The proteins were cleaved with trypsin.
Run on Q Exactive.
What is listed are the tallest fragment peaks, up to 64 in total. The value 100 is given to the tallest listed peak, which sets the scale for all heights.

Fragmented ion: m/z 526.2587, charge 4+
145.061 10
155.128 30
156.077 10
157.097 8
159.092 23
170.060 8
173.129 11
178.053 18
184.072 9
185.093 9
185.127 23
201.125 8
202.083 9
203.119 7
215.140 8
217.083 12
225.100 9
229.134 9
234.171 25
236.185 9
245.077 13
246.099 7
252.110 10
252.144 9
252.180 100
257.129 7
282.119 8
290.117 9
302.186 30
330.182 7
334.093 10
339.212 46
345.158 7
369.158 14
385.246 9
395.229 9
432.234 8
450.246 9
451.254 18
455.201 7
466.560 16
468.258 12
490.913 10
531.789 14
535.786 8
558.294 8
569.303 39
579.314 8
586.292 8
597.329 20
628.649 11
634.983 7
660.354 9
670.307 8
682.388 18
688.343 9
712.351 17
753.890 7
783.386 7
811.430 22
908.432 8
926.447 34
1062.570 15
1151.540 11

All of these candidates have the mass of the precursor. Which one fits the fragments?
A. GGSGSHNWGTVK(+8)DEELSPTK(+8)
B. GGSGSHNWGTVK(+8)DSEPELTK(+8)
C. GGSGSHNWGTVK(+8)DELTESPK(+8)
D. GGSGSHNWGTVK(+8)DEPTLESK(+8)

Answer: C
Ion matches (b and y): 9 for A, 8 for B, 12 for C and 9 for D.

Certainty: high, 99%
Fragment matches: internal GS (145.06); y(1) (155.13); internal SP-CO (157.10); imm(W) (159.09); internal TV-CO (173.13); b(3)-H2O (184.07); internal SP (185.09); internal TV (201.13); b(3) (202.08); internal LT (215.14); internal ES (217.08); internal SH (225.10); y(2)-H2O (234.17); internal VK(+8) (236.19); internal DE (245.08); internal HN (252.11); internal K(+8)D (252.14); y(2) (252.18); internal GSH (282.12); b(7)-H2O 2+ (290.12); y(3) (339.21); internal WGT (345.16); y(4)-H2O (450.25); y(4) (468.26); y(9) 2+ (531.79); y(5) (569.30); y(12) 2+ (660.35); y(6) (682.39); y(7) (811.43); y(8) (926.45); y(9) (1062.57)